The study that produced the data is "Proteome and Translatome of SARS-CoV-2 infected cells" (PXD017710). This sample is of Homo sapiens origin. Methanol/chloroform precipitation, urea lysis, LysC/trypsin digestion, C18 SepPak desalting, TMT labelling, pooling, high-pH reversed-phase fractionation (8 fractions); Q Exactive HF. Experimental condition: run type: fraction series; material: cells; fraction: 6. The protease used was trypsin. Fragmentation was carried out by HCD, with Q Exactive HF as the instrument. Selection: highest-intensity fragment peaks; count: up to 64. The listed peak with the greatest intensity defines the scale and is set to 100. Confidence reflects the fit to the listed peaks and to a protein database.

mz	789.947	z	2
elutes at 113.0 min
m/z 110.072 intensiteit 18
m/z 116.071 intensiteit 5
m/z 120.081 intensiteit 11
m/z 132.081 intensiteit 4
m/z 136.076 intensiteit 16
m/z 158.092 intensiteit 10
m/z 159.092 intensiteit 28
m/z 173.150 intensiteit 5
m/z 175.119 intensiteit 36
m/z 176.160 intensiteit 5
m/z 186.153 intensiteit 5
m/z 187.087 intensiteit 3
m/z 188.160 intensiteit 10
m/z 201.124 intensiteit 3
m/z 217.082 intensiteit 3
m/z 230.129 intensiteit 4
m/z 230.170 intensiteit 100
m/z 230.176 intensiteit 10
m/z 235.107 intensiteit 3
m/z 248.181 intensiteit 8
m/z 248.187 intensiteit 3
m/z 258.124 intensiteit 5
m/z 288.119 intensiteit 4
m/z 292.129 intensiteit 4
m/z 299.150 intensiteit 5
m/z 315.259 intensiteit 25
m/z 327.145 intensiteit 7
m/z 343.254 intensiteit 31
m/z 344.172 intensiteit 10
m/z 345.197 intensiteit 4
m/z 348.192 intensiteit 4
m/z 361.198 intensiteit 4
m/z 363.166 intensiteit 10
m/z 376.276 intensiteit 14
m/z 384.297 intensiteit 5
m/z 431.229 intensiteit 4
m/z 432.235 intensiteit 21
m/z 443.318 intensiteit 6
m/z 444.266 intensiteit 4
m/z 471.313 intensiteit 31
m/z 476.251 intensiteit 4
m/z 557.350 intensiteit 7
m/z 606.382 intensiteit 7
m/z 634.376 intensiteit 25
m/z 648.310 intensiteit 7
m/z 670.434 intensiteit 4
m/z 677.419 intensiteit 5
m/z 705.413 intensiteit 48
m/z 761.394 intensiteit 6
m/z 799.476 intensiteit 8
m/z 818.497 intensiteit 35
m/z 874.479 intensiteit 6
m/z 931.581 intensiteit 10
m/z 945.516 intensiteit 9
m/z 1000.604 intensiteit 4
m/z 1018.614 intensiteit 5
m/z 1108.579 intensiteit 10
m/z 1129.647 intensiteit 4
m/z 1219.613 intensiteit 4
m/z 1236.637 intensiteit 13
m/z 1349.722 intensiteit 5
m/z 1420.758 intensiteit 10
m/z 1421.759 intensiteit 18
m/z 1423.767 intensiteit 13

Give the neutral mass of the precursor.
The expression (m/z − 1.00728) × 2 evaluates to 1577.879 Da.

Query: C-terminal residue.
Arginine (R)

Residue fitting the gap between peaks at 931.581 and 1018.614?
Difference 87.033, in line with serine (S) (residue mass 87.032).

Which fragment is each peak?
- y1 +R, 175.119
- y2 +W, 361.198
- y3 +A, 432.235
- y5 +SE, 648.310
- y6 +I, 761.394
- y7 +I, 874.479
- y8 +A, 945.516
- y9 +Y, 1108.579
- y10 +Q, 1236.637
- b1 +(+229.16)-L, 343.254
- b2 +Q, 471.313
- b3 +Y, 634.376
- b4 +A, 705.413
- b5 +I, 818.497
- b6 +I, 931.581
- b7 +S, 1018.614
- y1-NH3, 158.092
- y2-NH3, 344.172
- y10-NH3, 1219.613
- b7-H2O, 1000.604
- b8-H2O, 1129.647
- a1, 315.259
- a2, 443.318
- a3, 606.382
- a4, 677.419
- internal IS, 201.124
- internal SE, 217.082
- internal AW-CO, 230.129
- internal YA, 235.107
- internal AW, 258.124
- internal SEA, 288.119
- internal QY, 292.129
- internal YAI, 348.192
- internal QYA, 363.166
- internal QYAI, 476.251
- imm(Y), 136.076
- imm(W), 159.092
- intact tag, 230.170

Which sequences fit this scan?
(+229.16)-LQYAIISEAWR (confidence 0.99)

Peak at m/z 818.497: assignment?
At m/z 818.497 the ion is b5, which denotes the first 5 residues (LQYAI), charge 1+.

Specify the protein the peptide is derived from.
Lambda-crystallin homolog (CRYL1, Q9Y2S2), residues 198 to 208.

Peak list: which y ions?
y1, y2, y3, y5, y6, y7, y8, y9 and y10.